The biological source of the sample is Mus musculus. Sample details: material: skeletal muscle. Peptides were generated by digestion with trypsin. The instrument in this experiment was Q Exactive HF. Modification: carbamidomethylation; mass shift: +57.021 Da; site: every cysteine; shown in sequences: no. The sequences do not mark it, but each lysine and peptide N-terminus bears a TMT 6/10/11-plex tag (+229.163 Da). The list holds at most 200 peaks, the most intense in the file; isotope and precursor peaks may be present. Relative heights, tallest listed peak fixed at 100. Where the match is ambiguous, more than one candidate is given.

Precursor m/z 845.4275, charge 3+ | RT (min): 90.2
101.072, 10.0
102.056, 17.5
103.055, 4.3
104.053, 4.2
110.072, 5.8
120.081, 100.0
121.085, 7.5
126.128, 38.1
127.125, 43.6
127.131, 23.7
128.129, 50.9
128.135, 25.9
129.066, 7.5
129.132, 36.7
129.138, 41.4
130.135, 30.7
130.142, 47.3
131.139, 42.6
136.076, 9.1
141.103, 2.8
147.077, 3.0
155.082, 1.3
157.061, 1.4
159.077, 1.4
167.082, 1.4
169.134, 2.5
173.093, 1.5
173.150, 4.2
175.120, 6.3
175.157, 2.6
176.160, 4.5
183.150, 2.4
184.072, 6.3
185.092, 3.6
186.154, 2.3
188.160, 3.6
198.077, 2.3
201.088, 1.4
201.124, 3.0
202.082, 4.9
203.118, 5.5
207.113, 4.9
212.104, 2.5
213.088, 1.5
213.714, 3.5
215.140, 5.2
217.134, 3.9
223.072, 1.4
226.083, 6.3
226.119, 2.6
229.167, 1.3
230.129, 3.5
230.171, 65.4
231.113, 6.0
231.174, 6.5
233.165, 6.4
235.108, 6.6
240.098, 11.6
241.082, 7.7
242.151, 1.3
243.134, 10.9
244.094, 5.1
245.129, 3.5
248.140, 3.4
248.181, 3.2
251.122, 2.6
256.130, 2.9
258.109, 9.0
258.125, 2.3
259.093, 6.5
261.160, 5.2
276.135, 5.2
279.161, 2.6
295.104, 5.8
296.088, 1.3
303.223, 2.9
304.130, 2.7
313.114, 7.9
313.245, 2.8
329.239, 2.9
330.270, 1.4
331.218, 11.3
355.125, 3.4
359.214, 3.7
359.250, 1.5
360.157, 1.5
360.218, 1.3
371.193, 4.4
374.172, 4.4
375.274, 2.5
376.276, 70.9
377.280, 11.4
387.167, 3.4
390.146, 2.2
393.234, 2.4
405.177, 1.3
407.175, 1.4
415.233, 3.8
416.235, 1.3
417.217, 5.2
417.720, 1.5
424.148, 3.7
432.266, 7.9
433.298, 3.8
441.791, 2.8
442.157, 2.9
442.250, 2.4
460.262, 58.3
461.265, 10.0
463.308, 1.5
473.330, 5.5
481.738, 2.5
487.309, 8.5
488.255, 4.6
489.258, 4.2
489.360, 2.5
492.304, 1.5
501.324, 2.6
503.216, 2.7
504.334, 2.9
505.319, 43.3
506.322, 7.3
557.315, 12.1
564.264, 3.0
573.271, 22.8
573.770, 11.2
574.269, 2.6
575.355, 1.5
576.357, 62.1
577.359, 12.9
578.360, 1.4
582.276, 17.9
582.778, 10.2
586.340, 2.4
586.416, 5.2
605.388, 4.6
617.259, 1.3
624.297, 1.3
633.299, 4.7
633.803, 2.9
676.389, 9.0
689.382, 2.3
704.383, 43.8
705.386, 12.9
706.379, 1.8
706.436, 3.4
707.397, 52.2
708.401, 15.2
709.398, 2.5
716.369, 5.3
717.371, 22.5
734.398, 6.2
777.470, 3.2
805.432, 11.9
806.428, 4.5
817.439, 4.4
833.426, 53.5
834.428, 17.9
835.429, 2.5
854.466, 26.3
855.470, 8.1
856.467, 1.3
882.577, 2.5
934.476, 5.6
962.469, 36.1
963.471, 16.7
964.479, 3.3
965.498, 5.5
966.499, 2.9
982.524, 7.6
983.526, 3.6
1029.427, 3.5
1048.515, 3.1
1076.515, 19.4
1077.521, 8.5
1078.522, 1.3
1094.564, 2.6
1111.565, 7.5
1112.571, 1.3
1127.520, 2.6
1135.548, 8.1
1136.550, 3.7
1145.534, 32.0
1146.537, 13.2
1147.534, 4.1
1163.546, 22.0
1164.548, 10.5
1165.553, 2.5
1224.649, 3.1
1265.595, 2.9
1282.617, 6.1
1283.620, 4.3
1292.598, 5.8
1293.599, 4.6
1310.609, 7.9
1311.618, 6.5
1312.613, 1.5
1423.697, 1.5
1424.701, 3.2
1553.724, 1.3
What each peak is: y1 = 376.276, y2 = 505.319, y3 = 576.357, y4 = 707.397, y5 = 854.466, y6 = 982.524, y7 = 1111.565, y8 = 1224.649, b1 = 331.218, b2 = 460.262, b3 = 557.315, b4 = 704.383, b5 = 833.426, b6 = 962.469, b7 = 1076.515, b8 = 1163.546, b9 = 1310.609, b10 = 1423.697, y1-NH3 = 359.250, y2-H2O = 487.309, y4-H2O = 689.382, y6-NH3 = 965.498, b2-H2O = 442.250, b8-H2O = 1145.534, b9-H2O = 1292.598, a1 = 303.223, a2 = 432.266, a4 = 676.389, a5 = 805.432, a6 = 934.476, a7 = 1048.515, a8 = 1135.548, a9 = 1282.617, AE-CO internal = 173.093, NS-H2O internal = 184.072, AE internal = 201.088, NS internal = 202.082, SF-CO internal = 207.113, LE-CO internal = 215.140, PF-CO internal = 217.134, EN-H2O internal = 226.083, FL-CO internal = 233.165, SF internal = 235.108, EQ-H2O internal = 240.098, EE-H2O internal = 241.082, LE internal = 243.134, EN internal = 244.094, PF internal = 245.129, QF-CO internal = 248.140, EQ internal = 258.109, EE internal = 259.093, FL internal = 261.160, QF internal = 276.135, LEQ internal = 371.193, EPF internal = 374.172, EQF-H2O internal = 387.167, EQF internal = 405.177, QFM internal = 407.175, EPFE internal = 503.216, PFEEN internal = 617.259, immonium Q = 101.072, immonium E = 102.056, immonium M = 104.053, immonium F = 120.081, whole tag = 230.171, reporter = 126.128, reporter = 127.125, reporter = 127.131, reporter = 128.129, reporter = 128.135, reporter = 129.132, reporter = 129.138, reporter = 130.135, reporter = 130.142, reporter = 131.139, immonium F 13C = 121.085, whole tag 13C = 231.174, y1 13C = 377.280, b2 13C = 461.265, y2 13C = 506.322, y3 13C = 577.359, y3 13C2 = 578.360, b4 13C = 705.386, y4 13C = 708.401, y4 13C2 = 709.398, a5 13C = 806.428, b5 13C = 834.428, b5 13C2 = 835.429, y5 13C = 855.470, y5 13C2 = 856.467, b6 13C = 963.471, b6 13C2 = 964.479, y6-NH3 13C = 966.499, y6 13C = 983.526, b7 13C = 1077.521, b7 13C2 = 1078.522, y7 13C = 1112.571, a8 13C = 1136.550, b8-H2O 13C = 1146.537, b8-H2O 13C2 = 1147.534, b8 13C = 1164.548, b8 13C2 = 1165.553, a9 13C = 1283.620, b9-H2O 13C = 1293.599, b9 13C = 1311.618, b9 13C2 = 1312.613
Proposed sequence: TEPFEENSFLEQFMAEK (confidence 99%)
Chemical formula: C109[13C]8H174N22[15N]2O36S; Calculated mass: 2533.2452 Da; Precursor mass error: +6.1 ppm; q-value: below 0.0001; Protein: Non-homologous end-joining factor 1 (Nhej1, Q3KNJ2); Observed mass: 2533.261 Da